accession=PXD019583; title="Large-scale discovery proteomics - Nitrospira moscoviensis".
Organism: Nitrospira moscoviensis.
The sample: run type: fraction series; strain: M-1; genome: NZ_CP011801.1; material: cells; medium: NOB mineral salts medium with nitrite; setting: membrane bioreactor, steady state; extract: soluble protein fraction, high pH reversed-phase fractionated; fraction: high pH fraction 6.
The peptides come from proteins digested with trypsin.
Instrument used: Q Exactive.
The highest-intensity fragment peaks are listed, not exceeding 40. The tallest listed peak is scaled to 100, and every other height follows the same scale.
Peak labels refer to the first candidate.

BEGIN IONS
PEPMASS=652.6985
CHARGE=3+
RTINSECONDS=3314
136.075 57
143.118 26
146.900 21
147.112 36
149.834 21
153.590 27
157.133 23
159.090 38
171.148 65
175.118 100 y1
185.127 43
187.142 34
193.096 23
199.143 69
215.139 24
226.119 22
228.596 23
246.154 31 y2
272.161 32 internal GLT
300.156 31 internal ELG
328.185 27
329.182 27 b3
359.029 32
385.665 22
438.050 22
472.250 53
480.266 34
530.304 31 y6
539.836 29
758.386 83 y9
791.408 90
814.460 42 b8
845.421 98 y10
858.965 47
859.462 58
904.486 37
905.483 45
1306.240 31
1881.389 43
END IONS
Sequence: AKELGLTTIALSGGNGGAVAR
Confidence: 90%
Mods: none
Molecular formula: C83H146N26O28
Precursor error: -3.2 ppm
Bond coverage: 7 of 20
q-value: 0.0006
From protein: Phosphoheptose isomerase (gmhA, A0A088ND31)
Protein positions: 159-179
Organism: Nitrospira moscoviensis
Measured neutral mass: 1955.074 Da
Residues the ladder does not order: A1-E3, L4-T8, I9-L11, G13-N15, G16-V19